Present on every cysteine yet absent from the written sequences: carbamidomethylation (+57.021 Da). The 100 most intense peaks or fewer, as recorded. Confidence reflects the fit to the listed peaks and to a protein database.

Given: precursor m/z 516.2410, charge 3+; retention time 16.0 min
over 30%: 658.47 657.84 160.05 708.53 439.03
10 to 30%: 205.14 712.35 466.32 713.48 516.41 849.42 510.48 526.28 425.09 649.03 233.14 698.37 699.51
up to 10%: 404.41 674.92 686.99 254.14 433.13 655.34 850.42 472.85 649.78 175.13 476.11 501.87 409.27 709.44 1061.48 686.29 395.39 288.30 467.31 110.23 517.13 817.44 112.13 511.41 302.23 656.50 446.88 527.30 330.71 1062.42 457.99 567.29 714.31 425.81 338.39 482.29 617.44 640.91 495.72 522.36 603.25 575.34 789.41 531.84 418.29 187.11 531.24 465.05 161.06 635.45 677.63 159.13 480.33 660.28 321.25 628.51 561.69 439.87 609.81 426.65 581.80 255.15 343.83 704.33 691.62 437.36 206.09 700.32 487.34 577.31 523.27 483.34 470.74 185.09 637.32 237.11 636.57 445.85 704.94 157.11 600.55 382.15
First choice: MTPRPDHGETSYR (prob. 0.99)
Modifications: none
Chemical formula: C64H99N21O22S
Share of listed intensity explained: 46%
Bond coverage: 8 of 12
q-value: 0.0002
Precursor neutral mass: 1545.701 Da
Annotation:
* 175.13 = y1
* 205.14 = a2
* 233.14 = b2
* 302.23 = a3
* 418.29 = b7^2
* 425.09 = y7^2 or y3
* 439.03 = y11^3
* 446.88 = b8^2
* 472.85 = y12^3
* 510.48 = precursor-H2O^3
* 526.28 = y4
* 527.30 = y4 M+1
* 531.24 = y9^2
* 649.03 = y11-H2O^2
* 655.34 = y5
* 656.50 = y5 M+1
* 657.84 = y11^2
* 686.99 = b12^2
* 698.37 = b6
* 708.53 = y12^2
* 712.35 = y6
* 817.44 = b7-H2O
* 849.42 = y7
* 850.42 = y7 M+1
* 1061.48 = y9
* 1062.42 = y9 M+1

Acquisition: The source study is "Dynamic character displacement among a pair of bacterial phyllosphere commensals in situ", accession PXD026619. Species listed for the study: Rhizobium sp. Leaf68 and Sphingomonas sp. Leaf257. The peptides result from digestion with trypsin. Spectra from Orbitrap Fusion, fragmentation method HCD. Low-resolution MS/MS; allow 0.5 m/z on fragment masses.